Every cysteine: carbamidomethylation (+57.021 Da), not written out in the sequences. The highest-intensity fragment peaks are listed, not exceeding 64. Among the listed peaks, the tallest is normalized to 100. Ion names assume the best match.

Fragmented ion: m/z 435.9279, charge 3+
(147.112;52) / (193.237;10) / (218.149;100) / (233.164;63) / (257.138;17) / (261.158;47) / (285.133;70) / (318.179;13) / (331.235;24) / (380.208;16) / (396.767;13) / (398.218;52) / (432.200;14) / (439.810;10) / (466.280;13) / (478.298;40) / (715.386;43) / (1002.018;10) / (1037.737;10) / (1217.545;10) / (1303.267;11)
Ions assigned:
m/z 147.112: y1
m/z 218.149: y2
m/z 233.164: a2
m/z 257.138: int. FH-CO
m/z 261.158: b2
m/z 285.133: int. FH
m/z 318.179: int. FLG
m/z 331.235: y3
m/z 380.208: b3-H2O
m/z 398.218: b3
m/z 432.200: int. FHF
m/z 478.298: y4
m/z 715.386: b6
Proposed peptide: LFHFLGIFLAK, near certain, 99%
Formula: C68H100N14O12
Calculated mass: 1304.7645 Da
Mass error: -2.0 ppm
Bonds covered: 7 of 10
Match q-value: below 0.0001
Organism: Homo sapiens
Observed mass: 1304.762 Da

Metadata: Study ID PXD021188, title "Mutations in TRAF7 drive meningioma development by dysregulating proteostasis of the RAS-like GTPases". Species: Homo sapiens. Conditions of this sample: material: primary meningeal cells; extract: tryptic digest, total proteome. Digestion was done with trypsin. Source instrument: Q Exactive HF.